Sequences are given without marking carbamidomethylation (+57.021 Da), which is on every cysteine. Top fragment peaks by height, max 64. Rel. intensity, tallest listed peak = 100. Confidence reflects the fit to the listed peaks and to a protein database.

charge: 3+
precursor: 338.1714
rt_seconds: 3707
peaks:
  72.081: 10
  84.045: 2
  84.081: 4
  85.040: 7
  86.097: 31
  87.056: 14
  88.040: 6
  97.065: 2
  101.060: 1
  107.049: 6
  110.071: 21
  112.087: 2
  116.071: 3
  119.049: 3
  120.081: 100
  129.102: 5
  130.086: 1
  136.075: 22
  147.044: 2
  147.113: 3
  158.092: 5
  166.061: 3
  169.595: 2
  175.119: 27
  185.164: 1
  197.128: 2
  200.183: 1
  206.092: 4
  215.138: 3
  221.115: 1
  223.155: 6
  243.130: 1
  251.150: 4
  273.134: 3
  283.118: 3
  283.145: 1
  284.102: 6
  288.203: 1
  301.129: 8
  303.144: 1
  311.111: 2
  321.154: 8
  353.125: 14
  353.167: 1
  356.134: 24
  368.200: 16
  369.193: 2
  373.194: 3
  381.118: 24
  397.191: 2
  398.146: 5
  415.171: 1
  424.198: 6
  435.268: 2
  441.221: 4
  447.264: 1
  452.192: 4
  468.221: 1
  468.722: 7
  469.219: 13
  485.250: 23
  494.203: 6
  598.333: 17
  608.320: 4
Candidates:
  NYHIFYR [0.99]
Modifications: none | Formula: C49H65N13O11 | Monoisotopic mass: 1011.4926 Da | Cleavages seen: 5 of 6 | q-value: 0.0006 | From protein: Unconventional myosin-VI (Myo6, Q64331) | Residues: 244-250 | Order not shown by the fragments: N1-Y2
Peak assignments: 86.097: imm L/I, 87.056: a1, 110.071: imm H, 112.087: imm R-NH3, 120.081: imm F, 136.075: imm Y, 158.092: y1-NH3, 169.595: y2++, 175.119: y1, 223.155: int. HI-CO, 243.130: y3++, 251.150: int. HI, 273.134: int. YH-CO, 301.129: int. YH, 321.154: y2-NH3, 368.200: y5++, 398.146: b3-NH3, 415.171: b3, 441.221: y6-NH3++, 468.221: y3-NH3, 485.250: y3, 598.333: y4

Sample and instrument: Sample: Mus musculus. Conditions of this sample: strain: Pkd1 flox/flox; Pax8rtTA; TetOCre; material: primary kidney cell culture; extract: anti-Anks3 immunoprecipitate, 75 kDa gel band. The proteins underwent trypsin digestion. Mass spectrometer: Q Exactive Plus.